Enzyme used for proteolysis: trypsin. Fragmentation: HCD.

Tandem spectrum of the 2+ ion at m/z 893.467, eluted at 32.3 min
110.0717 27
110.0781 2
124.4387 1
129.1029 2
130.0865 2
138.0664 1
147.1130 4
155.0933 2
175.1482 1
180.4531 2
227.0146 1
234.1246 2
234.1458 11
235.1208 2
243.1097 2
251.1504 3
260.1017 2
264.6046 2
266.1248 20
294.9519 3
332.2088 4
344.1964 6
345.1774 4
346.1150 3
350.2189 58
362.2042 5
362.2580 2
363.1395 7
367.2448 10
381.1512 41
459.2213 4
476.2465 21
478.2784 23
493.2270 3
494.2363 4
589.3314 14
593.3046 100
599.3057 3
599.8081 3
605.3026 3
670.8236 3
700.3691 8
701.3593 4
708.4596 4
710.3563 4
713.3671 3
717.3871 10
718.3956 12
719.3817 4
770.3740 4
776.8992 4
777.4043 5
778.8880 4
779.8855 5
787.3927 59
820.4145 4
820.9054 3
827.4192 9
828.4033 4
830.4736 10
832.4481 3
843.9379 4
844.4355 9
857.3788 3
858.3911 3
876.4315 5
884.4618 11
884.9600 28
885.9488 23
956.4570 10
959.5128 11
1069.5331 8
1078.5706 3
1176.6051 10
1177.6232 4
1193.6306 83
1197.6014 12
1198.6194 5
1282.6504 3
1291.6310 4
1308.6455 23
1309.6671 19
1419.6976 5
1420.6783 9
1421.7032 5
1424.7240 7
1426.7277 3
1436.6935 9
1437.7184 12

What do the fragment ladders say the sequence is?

Converting the precursor at m/z 893.467 (2+) to neutral mass gives 1784.919 Da.

From a start of water plus a proton (19.018), the y ions read from the C-terminal end:
y1 147.1130: +128.0952 = K
y2 234.1458: +87.0328 = S
y3 362.2042: +128.0584 = Q
y4 476.2465: +114.0423 = N
y5 589.3314: +113.0849 = L/I
y6 717.3871: +128.0557 = Q
y7 830.4736: +113.0865 = L/I
y8 959.5128: +129.0392 = E
y10 1193.6306: +234.1178 = a gap consistent with A + Y, or F + S, or H + P
y11 1308.6455: +115.0149 = D
Interval from the last y ion to the full peptide (MH+): 477.28 = a gap, not read here

b series | from N-terminus | start H+ (1.007):
b ion 350.2189: +349.2116 = a gap, not read here
b ion 478.2784: +128.0595 = Q
b ion 593.3046: +115.0262 = D
b ion 827.4192: +234.1146 = a gap consistent with A + Y, or F + S, or H + P
b ion 956.4570: +129.0378 = E
b ion 1069.5331: +113.0761 = L/I
b ion 1197.6014: +128.0683 = Q
b ion 1424.7240: +227.1226 = a gap consistent with A + R, or L/I + N, or Q + V
Last b ion to MH+ minus water: 343.19 = a gap, not read here

Result: <gap 349.2116>QD<gap 234.1146>ELQLNQSK, incomplete where a mass is shown. I and L are not distinguished.

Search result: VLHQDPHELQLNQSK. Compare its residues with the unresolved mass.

VLH accounts for the 349.2116 gap (calc. 349.211).
PH accounts for the 234.1146 gap (calc. 234.112).
Its calculated mass is 1784.917 Da, and the precursor gives 1784.919.

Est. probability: 99%
Peak assignments: b5 = 593.3046 | y10 = 1193.6306 | y13²⁺ = 787.3927 | b3 = 350.2189 | internal-HQD = 381.1512 | precursor-NH3²⁺ = 884.9600 | H immonium = 110.0717 | b4 = 478.2784 | y11 = 1308.6455 | y4 = 476.2465 | internal-HQ = 266.1248 | y5 = 589.3314 | b10 = 1197.6014 | y8 = 959.5128 | y2 = 234.1458 | precursor-H2O²⁺ = 884.4618 | y6 = 717.3871 | y10-NH3 = 1176.6051 | y7 = 830.4736 | b8 = 956.4570 | b7 = 827.4192 | b9 = 1069.5331 | y6-NH3 = 700.3691 | b12 = 1424.7240 | y3-H2O = 344.1964 | b13²⁺ 13C = 777.4043 | y12-NH3 = 1419.6976 | y3 = 362.2042 | y1 = 147.1130 | b14²⁺ = 820.4145 | y3-NH3 = 345.1774 | internal-LHQD = 494.2363 | y14²⁺ = 843.9379 | y11-NH3 = 1291.6310 | y4-NH3 = 459.2213 | b13²⁺ = 776.8992 | b3-H2O = 332.2088 | b10²⁺ 13C = 599.8081 | b10²⁺ = 599.3057 | internal-PHELQ = 605.3026 | internal-LH = 251.1504 | y9-H2O = 1078.5706 | internal-NQ = 243.1097 | internal-PH = 235.1208 | y1-NH3 = 130.0865 | y1-H2O = 129.1029